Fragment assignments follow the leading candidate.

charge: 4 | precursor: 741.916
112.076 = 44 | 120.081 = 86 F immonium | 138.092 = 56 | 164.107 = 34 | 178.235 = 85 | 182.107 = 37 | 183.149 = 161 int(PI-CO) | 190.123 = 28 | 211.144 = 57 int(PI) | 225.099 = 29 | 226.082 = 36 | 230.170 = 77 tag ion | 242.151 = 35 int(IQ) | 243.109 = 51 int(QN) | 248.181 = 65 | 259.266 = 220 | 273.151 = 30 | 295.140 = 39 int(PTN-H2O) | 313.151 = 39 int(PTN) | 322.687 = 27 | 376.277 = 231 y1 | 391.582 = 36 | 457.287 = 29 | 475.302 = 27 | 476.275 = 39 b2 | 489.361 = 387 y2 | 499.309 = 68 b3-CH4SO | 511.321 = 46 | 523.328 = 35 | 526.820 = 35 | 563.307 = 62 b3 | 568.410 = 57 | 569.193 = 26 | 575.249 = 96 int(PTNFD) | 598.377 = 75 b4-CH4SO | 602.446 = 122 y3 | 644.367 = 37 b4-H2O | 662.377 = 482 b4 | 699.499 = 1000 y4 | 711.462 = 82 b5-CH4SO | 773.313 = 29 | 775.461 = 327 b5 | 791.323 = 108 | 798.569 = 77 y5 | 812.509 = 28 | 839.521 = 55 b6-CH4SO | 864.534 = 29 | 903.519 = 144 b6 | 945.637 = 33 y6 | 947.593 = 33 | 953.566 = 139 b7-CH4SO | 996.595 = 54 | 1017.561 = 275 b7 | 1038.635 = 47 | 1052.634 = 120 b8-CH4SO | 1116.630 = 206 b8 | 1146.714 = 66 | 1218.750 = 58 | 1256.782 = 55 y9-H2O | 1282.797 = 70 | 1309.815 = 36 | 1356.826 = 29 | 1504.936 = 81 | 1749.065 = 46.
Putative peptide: (tmt)-M(ox)VSVIQNVPTNFDTDLFVPIIK(tmt) (almost certain, 99%)
Mods: a TMT 6/10/11-plex tag on the N-terminus, oxidation on M1 and a TMT 6/10/11-plex tag on K22
Molecular formula: C131[13C]8H224N28[15N]2O38S
Backbone bonds with an ion: 13 of 21
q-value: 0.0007
Protein match: Alanine--tRNA ligase (alaS, O34526)
Species: Bacillus subtilis
Order not fixed by the main ion series: M1-V2, P9-L16

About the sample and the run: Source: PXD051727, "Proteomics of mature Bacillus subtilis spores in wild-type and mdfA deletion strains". The sample comes from Bacillus subtilis PY79. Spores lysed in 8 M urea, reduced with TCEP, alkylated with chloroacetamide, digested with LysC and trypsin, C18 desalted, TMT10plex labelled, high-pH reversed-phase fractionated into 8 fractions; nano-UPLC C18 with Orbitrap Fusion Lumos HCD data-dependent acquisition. The sample: strain: PY79; material: mature spores; extract: high pH reversed-phase peptide fraction; fraction: 7. Proteolytic enzyme: trypsin.